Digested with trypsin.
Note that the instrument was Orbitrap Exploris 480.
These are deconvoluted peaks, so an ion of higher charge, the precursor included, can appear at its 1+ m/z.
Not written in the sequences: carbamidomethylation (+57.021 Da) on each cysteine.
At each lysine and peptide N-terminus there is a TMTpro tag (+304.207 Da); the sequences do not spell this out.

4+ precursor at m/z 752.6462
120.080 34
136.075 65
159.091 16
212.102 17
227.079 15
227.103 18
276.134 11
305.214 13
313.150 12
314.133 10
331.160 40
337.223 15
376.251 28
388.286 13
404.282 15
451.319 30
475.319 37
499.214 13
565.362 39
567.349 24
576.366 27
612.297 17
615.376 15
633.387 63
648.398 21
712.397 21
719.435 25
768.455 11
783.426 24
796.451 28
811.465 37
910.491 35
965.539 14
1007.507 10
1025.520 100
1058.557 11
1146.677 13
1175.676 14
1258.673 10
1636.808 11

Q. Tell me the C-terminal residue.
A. Lysine, symbol K.

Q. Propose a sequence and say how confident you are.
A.
1) AVTGYNDPETGNIISLFQAM[Oxidation]NK: 99%

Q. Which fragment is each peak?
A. 1025.520 b7, 136.075 Imm-Y, 633.387 b4, 565.362 y2, 475.319 b2, 910.491 b6, 120.080 Imm-F, 451.319 y1, 796.451 b5, 376.251 b1, 576.366 b3, 719.435 y4-CH4SO, 783.426 y4, 712.397 y3, 648.398 y3-CH4SO, 227.103 int. PE, 612.297 int. PETGNI, 615.376 b4-H2O, 305.214 tag ion, 499.214 int. PETGN, 1058.557 y6, 276.134 int. FQ, 1636.808 b13, 768.455 a5, 1258.673 y8, 1007.507 b7-H2O

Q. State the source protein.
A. Desmoplakin (Dsp, F1LMV6), residues 2342 to 2363.

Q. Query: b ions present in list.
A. b1, b2, b3, b4, b5, b6, b7 and b13.

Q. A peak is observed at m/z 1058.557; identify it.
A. The identity of the m/z 1058.557 peak is y6: the last 6 residues (FQAMNK), charge 1+.